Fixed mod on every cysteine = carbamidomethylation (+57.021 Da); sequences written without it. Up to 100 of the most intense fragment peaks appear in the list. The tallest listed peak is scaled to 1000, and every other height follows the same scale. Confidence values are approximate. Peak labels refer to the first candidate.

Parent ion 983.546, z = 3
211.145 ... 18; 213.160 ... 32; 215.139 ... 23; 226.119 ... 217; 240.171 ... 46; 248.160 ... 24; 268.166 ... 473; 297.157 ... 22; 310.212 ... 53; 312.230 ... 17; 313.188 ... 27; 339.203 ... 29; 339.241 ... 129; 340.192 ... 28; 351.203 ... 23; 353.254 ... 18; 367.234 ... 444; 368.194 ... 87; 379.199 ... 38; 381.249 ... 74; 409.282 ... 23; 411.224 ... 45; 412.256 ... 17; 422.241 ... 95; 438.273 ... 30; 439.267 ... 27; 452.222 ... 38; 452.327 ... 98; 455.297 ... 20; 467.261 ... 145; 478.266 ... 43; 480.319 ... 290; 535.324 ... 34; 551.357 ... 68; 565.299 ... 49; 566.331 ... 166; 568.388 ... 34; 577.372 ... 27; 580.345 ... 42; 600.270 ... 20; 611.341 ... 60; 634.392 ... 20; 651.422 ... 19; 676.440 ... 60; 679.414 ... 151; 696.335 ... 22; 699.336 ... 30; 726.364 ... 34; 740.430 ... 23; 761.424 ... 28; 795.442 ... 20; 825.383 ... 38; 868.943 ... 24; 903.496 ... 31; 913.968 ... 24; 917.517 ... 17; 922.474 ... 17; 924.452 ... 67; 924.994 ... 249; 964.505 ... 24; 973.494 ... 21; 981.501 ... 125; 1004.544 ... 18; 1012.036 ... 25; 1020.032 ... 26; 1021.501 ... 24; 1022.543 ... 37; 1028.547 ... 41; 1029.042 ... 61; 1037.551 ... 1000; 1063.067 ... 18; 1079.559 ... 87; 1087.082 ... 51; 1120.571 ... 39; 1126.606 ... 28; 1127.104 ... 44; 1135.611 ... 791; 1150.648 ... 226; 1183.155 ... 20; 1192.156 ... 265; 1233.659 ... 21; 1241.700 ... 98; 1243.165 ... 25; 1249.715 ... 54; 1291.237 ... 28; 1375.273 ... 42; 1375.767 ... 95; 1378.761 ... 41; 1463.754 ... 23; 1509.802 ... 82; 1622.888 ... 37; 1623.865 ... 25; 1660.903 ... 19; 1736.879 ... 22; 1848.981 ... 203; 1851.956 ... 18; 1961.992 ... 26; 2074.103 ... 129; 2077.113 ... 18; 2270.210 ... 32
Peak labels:
- 211.145: int(LP)
- 213.160: int(VL)
- 226.119: int(QP)
- 248.160: y(2)
- 268.166: int(PAV)
- 297.157: b(3)
- 310.212: int(VLP)
- 312.230: int(VVL)
- 367.234: int(PAVV)
- 368.194: b(4)
- 409.282: int(VVLP)
- 411.224: y(3)
- 422.241: int(PVPQ)
- 439.267: a(5)
- 467.261: b(5)
- 480.319: int(PAVVL)
- 565.299: int(PQPEI)
- 566.331: b(6)
- 577.372: int(PAVVLP)
- 600.270: int(PEIME)
- 611.341: y(5)
- 651.422: a(7)
- 679.414: b(7)
- 699.336: int(PEIMEV)
- 726.364: y(6)
- 924.994: y(16)²⁺
- 1028.547: y(18)-H2O²⁺
- 1029.042: y(18)-NH3²⁺
- 1037.551: y(18)²⁺
- 1087.082: y(19)²⁺
- 1126.606: y(20)-H2O²⁺
- 1127.104: y(20)-NH3²⁺
- 1135.611: y(20)²⁺
- 1150.648: y(10)
- 1183.155: y(21)-H2O²⁺
- 1192.156: y(21)²⁺
- 1241.700: y(22)²⁺
- 1249.715: y(11)
- 1375.273: y(25)²⁺
- 1375.767: y(25)²⁺+i
- 1378.761: y(12)
- 1509.802: y(13)
- 1622.888: y(14)
- 1848.981: y(16)
- 2074.103: y(18)
- 2270.210: y(20)
First choice: AQPAVVLPVPQPEIMEVPKAKDTVYTK
Probability: 98%
Modifications: none
Chemical formula: C135H222N32O39S
Calculated monoisotopic mass: 2947.6093 Da
Species: Homo sapiens
Measured neutral mass: 2947.616 Da
Residues the ladder does not order: A1-Q2, P10-Q11, P12-E13, P18-K21, T23-V24, T26-K27

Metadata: The sample originates from Homo sapiens. The study asks whether peptides from dietary cow's milk proteins pass into human breast milk. Breast milk from mothers drinking a cup of bovine milk daily was compared, in blinded assays, with milk from mothers on a strict dairy-free diet, using LC-MS/MS peptide identification alongside Western blot and ELISA. Experimental condition: material: breast milk. Fragmentation: HCD.